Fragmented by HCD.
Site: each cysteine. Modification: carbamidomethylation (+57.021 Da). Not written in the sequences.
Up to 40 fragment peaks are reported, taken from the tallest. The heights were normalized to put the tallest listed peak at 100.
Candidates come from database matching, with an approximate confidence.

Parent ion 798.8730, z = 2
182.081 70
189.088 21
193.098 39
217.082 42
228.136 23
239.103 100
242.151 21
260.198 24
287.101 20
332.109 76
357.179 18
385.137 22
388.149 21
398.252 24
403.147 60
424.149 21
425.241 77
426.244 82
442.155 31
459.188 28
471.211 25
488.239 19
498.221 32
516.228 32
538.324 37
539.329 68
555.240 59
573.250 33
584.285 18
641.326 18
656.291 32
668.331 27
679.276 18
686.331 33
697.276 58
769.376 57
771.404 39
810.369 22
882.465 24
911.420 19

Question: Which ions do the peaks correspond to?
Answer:
239.10 → y2
332.11 → b3
182.08 → y1
403.15 → b4
555.24 → b6-H2O
697.28 → y7
769.38 → b8-H2O
217.08 → b2
686.33 → b7
573.25 → b6
516.23 → b5
498.22 → b5-H2O
668.33 → b7-H2O
882.47 → b9-H2O
385.14 → b4-H2O
810.37 → y8
189.09 → a2
242.15 → int ALG
388.15 → int TDNG
287.10 → int DNG
911.42 → y9
679.28 → y7-H2O
357.18 → int DALG

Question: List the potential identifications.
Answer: SEDALGLTITDNGAGY
Reliability: 99%

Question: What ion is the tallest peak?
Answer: The ion y2 accounts for m/z 239.103: the last 2 residues (GY), charge 1+.

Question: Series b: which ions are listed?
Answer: b2, b3, b4, b5, b6 and b7.